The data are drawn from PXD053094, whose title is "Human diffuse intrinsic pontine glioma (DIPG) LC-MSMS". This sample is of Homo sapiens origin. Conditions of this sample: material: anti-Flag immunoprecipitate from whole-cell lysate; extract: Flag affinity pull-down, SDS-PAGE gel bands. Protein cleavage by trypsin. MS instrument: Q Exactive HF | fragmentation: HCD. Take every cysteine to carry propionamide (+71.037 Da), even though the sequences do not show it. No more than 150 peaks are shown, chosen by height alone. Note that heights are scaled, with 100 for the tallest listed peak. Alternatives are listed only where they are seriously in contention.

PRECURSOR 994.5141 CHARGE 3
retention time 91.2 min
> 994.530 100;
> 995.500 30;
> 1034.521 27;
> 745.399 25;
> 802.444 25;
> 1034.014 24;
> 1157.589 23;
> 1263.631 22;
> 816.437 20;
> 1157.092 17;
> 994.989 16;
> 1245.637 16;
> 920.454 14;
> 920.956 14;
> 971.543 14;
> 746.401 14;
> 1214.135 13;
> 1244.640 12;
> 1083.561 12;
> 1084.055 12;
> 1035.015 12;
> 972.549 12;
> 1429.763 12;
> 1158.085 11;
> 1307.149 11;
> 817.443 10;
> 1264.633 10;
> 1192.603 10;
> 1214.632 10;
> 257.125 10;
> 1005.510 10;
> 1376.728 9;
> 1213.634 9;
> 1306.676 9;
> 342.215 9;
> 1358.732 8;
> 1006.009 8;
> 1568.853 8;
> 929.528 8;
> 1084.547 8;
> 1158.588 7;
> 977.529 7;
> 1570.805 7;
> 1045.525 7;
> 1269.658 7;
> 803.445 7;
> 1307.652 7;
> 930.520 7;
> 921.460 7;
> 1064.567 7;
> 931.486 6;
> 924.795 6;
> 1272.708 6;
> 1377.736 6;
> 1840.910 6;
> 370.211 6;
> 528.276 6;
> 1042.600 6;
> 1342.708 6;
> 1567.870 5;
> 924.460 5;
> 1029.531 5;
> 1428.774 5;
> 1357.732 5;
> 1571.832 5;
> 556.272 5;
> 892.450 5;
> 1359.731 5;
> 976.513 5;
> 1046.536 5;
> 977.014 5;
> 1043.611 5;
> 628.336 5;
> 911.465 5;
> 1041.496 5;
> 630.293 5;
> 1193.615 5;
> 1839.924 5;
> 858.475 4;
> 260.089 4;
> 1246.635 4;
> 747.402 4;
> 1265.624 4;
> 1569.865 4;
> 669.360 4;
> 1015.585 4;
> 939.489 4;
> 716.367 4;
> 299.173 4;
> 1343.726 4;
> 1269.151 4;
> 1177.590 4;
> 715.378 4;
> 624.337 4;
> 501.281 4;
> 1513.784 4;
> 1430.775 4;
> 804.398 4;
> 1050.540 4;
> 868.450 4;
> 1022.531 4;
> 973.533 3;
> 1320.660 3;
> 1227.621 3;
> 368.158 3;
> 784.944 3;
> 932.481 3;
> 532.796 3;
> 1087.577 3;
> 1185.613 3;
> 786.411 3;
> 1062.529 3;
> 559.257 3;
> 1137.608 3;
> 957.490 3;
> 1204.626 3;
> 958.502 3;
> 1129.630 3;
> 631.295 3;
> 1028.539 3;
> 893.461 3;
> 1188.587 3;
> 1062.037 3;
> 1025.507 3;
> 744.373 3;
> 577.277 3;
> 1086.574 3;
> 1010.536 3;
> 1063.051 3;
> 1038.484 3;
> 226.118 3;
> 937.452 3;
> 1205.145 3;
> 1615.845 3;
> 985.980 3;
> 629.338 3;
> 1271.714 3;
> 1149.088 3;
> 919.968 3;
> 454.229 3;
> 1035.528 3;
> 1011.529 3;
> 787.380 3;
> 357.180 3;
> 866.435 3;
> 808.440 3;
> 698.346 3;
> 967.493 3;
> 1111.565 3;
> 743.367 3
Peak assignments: nothing assigned
Sequence: no peptide assigned
Neutral mass: 2980.520 Da